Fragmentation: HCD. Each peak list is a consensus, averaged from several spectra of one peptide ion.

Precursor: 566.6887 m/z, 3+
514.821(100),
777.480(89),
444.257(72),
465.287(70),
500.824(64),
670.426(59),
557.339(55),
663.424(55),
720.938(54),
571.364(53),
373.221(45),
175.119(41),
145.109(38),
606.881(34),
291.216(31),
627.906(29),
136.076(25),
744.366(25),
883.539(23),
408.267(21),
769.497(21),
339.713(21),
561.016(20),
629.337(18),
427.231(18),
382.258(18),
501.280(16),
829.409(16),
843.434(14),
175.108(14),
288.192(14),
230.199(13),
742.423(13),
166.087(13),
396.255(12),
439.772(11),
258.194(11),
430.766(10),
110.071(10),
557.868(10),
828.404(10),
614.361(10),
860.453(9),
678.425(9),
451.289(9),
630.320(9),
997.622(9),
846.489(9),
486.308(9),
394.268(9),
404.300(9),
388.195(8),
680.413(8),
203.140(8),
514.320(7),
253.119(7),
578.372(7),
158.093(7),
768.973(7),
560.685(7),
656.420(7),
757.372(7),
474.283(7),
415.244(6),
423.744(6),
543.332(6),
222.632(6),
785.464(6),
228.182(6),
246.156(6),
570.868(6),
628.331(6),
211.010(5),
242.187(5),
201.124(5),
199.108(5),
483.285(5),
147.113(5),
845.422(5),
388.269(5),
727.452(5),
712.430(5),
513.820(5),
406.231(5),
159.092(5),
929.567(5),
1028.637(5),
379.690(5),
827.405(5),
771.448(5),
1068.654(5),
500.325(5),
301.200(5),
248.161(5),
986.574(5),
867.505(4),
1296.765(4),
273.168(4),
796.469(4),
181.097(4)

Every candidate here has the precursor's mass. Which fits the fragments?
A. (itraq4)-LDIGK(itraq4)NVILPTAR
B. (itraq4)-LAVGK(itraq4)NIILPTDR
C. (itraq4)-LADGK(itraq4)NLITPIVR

Candidate A: (itraq4)-LDIGK(itraq4)NVILPTAR. Compare the matched b and y ions: 23 for A, 3 for B and 9 for C.

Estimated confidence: 0.99
Fragment matches: 514.82 [b7++], 444.26 [y4], 465.29 [b6++], 670.43 [y6], 557.34 [y5], 663.42 [y11++], 720.94 [y12++], 571.36 [b8++], 373.22 [b2], 175.12 [y1], 145.11 [intact tag], 606.88 [y10++], 627.91 [b9++], 883.54 [y8], 408.27 [b5++], 769.50 [y7], 561.02 [precursor-NH3+++], 427.23 [y4-NH3], 230.20 [a1], 258.19 [b1], 486.31 [b3], 578.37 [y9++], 158.09 [y1-NH3], 560.69 [precursor-H2O+++], 543.33 [b4], 222.63 [y4++], 246.16 [y2], 199.11 [int PT], 712.43 [y12-NH3++], 929.57 [b6], 1028.64 [b7], 181.10 [int PT-H2O]